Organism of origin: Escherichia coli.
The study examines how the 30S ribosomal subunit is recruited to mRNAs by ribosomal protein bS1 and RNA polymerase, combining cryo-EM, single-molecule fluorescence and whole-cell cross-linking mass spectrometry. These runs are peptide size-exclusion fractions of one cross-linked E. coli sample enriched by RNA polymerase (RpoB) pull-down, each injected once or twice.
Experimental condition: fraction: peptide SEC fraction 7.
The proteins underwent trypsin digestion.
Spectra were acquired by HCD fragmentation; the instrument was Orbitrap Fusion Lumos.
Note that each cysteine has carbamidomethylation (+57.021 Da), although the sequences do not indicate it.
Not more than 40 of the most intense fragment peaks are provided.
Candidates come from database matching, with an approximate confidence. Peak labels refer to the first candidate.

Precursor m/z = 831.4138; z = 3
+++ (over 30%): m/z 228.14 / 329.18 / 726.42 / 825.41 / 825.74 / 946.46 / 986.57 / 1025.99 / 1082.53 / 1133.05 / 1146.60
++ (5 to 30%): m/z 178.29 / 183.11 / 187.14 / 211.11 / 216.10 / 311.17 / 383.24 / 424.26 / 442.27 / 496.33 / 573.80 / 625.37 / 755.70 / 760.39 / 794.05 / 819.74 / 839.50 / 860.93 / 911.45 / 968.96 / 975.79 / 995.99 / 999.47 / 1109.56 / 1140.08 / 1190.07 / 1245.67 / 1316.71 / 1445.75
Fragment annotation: 825.74 p-NH3+++, 1025.99 y18++, 1146.60 y9, 825.41 p-H2O+++, 1133.05 y20++, 228.14 b2, 329.18 b3, 1082.53 y19++, 986.57 y8, 726.42 y6, 839.50 y7, 968.96 y17++, 911.45 y16++, 1316.71 y11, 1245.67 y10, 860.93 y15++, 311.17 b3-H2O, 216.10 int(NT), 383.24 y3, 1445.75 y12, 496.33 y4, 573.80 y9++, 625.37 y5, 1190.07 y21++, 424.26 b4-H2O, 211.11 b2-NH3, 442.27 b4, 755.70 y20+++
Candidate peptides:
#1 INTLNDTGSMEAVCFLTELHVK: 0.99
Molecular formula: C107H174N28O36S2
Theoretical neutral mass: 2491.2087 Da
Error: +4.4 ppm
Share of listed intensity explained: 81%
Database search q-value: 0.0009
Protein's organism: Escherichia coli
Order not shown by the fragments: G8-M10, H20-K22